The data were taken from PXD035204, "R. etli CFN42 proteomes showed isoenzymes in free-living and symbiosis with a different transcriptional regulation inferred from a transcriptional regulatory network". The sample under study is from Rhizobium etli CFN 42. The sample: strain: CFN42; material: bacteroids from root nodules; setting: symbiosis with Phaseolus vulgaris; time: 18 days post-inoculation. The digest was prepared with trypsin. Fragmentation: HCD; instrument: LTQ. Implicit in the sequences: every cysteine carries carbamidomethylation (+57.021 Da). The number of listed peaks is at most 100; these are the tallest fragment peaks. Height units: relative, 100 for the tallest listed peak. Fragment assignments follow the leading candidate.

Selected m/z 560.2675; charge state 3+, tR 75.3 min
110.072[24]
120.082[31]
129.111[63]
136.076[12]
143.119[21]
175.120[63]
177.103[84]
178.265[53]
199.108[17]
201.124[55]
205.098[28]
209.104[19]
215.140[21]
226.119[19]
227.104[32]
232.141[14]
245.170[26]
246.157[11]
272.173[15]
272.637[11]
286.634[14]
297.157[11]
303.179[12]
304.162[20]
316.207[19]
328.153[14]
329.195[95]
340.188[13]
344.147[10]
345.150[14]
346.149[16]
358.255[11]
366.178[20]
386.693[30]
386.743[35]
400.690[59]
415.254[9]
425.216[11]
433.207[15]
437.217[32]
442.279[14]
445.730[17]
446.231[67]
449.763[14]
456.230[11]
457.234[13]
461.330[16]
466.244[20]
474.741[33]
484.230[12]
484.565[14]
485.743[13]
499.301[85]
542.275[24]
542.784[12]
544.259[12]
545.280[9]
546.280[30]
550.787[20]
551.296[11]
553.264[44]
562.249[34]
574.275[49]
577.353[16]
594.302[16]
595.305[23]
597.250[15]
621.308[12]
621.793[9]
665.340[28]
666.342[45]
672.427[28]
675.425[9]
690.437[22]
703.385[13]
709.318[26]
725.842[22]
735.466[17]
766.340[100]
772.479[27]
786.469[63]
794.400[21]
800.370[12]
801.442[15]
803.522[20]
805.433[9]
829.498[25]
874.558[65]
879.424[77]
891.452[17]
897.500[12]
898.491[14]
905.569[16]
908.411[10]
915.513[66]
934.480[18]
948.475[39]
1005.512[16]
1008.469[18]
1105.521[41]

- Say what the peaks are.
  immonium H (110.072); immonium F (120.082); y1 (175.120); a2 (201.124); y2 (304.162); int(PEL) (340.188); b3 (366.178); b7 2+ (400.690); y3 (433.207); b4 (437.217); b8 2+ (457.234); y12 3+ (484.230); y12 3+ iso1 (484.565); b9 2+ (485.743); y9-H2O 2+ (544.259); a5 (546.280); y9 2+ (553.264); y4 (562.249); b5 (574.275); y10 2+ (621.793); y5 (709.318); y12 2+ (725.842); y6 (766.340); b7 (800.370); y7 (879.424); y8 (1008.469); y9 (1105.521)

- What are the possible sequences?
  DLHAHPELGFEEER (high, 99%)